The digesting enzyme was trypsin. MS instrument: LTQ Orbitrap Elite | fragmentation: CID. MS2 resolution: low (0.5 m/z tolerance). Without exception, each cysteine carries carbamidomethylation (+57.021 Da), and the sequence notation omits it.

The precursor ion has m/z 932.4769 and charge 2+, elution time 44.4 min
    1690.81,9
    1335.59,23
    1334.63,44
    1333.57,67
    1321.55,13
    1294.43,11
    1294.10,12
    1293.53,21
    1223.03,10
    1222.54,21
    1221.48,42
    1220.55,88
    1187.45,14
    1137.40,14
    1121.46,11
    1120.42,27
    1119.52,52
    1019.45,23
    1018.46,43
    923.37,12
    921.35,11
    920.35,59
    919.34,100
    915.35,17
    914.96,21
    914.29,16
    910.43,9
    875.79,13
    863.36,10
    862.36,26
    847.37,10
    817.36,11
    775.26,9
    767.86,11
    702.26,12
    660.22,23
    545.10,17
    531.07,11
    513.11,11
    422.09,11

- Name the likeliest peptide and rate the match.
  IGCTVITTVGSDDKIER
Chance of being right: 99%
Alternatives: none found

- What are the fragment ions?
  [(513.11, "b5-H2O"), (531.07, "b5"), (660.22, "y5"), (767.86, "y14^2"), (775.26, "y6"), (847.37, "y15^2"), (862.36, "y7"), (863.36, "y7 M+1"), (875.79, "y16^2"), (919.34, "y8"), (920.35, "y8 M+1"), (923.37, "precursor-H2O^2"), (1018.46, "y9"), (1019.45, "y9 M+1"), (1119.52, "y10"), (1120.42, "y10 M+1"), (1220.55, "y11"), (1221.48, "y11 M+1"), (1333.57, "y12"), (1334.63, "y12 M+1")]

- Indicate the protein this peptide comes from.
  NADPH:quinone oxidoreductase (EHI47_18945, A0A444HX48, Rhizobium leguminosarum), residues 189 to 205 (not unique: other genes encoding it, 4).

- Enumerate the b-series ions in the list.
  b5.